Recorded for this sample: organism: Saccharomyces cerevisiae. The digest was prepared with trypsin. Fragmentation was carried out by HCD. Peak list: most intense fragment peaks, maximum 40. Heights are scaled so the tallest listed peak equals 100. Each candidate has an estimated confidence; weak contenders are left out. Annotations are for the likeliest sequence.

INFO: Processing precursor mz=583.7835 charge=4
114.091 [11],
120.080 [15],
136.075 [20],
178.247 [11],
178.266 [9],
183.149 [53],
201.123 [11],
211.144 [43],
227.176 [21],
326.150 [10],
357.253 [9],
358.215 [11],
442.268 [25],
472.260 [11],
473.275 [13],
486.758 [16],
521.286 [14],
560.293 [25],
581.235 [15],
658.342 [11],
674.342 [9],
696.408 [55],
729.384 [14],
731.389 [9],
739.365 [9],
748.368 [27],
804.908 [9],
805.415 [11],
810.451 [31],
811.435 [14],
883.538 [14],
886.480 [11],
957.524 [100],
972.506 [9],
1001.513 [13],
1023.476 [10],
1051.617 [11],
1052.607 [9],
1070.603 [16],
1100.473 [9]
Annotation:
- y5, 521.29
- y6, 658.34
- y7, 729.38
- y10, 972.51
- y10^2+, 486.76
- y11^2+, 560.29
- y13^2+, 674.34
- b5, 581.24
- b9, 1100.47
- Imm-F, 120.08
- Imm-Y, 136.08
Peptide matches:
1. (ac)-DNHATYQLDLFSGVAHGFAAR (30%)